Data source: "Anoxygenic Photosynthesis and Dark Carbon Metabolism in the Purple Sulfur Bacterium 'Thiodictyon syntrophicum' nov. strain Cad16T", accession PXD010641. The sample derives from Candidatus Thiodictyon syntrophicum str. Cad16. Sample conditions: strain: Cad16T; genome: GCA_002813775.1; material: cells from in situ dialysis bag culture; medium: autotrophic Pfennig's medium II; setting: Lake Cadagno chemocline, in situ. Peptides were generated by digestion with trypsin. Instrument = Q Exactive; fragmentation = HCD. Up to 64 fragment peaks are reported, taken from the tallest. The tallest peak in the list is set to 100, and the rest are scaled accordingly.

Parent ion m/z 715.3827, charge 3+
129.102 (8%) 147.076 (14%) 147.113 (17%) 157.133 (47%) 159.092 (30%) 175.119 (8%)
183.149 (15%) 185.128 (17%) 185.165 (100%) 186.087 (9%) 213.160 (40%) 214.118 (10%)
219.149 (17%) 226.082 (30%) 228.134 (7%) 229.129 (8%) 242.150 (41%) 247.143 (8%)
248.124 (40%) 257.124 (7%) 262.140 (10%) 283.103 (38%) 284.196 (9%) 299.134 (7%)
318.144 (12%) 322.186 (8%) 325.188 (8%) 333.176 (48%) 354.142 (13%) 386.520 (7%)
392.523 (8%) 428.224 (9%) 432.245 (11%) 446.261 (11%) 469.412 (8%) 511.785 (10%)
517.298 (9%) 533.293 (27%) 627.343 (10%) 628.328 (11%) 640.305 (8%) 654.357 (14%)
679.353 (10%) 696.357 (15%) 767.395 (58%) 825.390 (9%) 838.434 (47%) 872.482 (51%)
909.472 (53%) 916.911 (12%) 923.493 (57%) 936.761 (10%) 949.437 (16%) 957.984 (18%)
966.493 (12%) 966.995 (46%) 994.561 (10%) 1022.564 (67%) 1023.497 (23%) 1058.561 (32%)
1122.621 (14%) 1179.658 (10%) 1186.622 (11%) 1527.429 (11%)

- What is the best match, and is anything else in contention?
  LVAEARPDAVVNAAAYTAVDK, probability 98%

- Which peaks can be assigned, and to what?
  y1-H2O 129.102, y1 147.113, a2 185.165, int(NA) 186.087, b2 213.160, int(VN) 214.118, int(NAA) 257.124, y2 262.140, b3 284.196, int(AEAR) 428.224, y4 432.245, b10²⁺ 511.785, y5 533.293, y6 696.357, y7 767.395, y8 838.434, y9 909.472, b9 923.493, y19-NH3²⁺ 957.984, y19²⁺ 966.493, b10 1022.564, y10 1023.497
Apparently also in the isolation window: ENGAWNLQAIGEK, 2+, precursor 715.36. Ions: y3 333.176, y4 446.261, y5 517.298, y8 872.482, y9 1058.561, y11 1186.622